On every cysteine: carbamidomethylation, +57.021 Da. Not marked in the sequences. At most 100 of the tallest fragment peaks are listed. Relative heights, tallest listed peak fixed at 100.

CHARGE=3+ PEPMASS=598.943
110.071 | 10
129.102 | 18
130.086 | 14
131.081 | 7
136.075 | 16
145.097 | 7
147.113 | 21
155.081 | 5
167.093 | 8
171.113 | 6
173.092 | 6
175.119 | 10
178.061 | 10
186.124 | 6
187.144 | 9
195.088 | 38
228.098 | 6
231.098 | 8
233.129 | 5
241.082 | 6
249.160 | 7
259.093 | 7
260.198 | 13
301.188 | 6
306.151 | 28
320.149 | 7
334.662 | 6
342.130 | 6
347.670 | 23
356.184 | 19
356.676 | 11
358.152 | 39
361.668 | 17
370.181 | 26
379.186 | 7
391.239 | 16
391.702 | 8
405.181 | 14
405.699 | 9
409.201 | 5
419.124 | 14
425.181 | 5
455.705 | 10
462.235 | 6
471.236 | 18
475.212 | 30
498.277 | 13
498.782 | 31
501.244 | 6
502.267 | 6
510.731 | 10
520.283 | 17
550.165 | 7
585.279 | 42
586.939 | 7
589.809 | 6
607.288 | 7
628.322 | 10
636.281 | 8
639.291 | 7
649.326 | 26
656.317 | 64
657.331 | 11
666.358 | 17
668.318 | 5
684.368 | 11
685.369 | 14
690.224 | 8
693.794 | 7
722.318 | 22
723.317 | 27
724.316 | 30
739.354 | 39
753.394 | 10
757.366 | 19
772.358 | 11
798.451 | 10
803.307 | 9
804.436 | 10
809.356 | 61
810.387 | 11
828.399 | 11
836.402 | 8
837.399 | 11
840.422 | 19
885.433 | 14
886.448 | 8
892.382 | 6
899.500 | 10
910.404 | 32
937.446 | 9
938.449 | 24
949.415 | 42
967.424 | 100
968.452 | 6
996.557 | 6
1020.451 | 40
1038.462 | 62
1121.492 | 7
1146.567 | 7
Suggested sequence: GHYLNATAGTCEEMLK, 0.99
Mods: only the fixed ones; Calculated monoisotopic mass: 1793.8077 Da; Matched intensity: 63%; Backbone bonds with an ion: 14 of 15; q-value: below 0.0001; Precursor neutral mass: 1793.807 Da; Residues whose order the peaks leave open: G1-H2
Assignments: y_1 = 147.113; y_2 = 260.198; y_3 = 391.239; y_4 = 520.283; y_5 = 649.326; y_6 = 809.356; y_6++ = 405.181; y_7 = 910.404; y_7++ = 455.705; y_8 = 967.424; y_9 = 1038.462; b_2 = 195.088; b_3 = 358.152; b_4 = 471.236; b_5 = 585.279; b_6 = 656.317; b_7 = 757.366; b_7++ = 379.186; b_8 = 828.399; y_1-H2O = 129.102; y_1-NH3 = 130.086; y_4-H2O = 502.267; y_8-H2O = 949.415; y_8-H2O++ = 475.212; y_9-H2O = 1020.451; y_9-H2O++ = 510.731; y_10-H2O = 1121.492; b_6-NH3 = 639.291; b_6-NH3++ = 320.149; b_7-H2O = 739.354; b_7-H2O++ = 370.181; b_8-H2O = 810.387; b_8-H2O++ = 405.699; b_10-H2O = 968.452; b_13-H2O++ = 693.794; a_2 = 167.093; a_6 = 628.322; internal AT-CO = 145.097; internal AT-H2O = 155.081; internal AT = 173.092; internal EE-CO = 231.098; internal EE-H2O = 241.082; internal EE = 259.093; internal CEE = 419.124; internal YLNA = 462.235; internal CEEM = 550.165; immonium H = 110.071; immonium Y = 136.075

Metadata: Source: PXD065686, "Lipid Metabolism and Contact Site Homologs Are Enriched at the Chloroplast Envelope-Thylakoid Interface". In terms of species, the sample is from Lathyrus oleraceus. Recorded for this sample: material: chloroplast membrane fraction; extract: sucrose gradient membrane fraction, in-gel tryptic digest. Peptides were generated by digestion with trypsin. MS/MS acquired on Orbitrap Eclipse.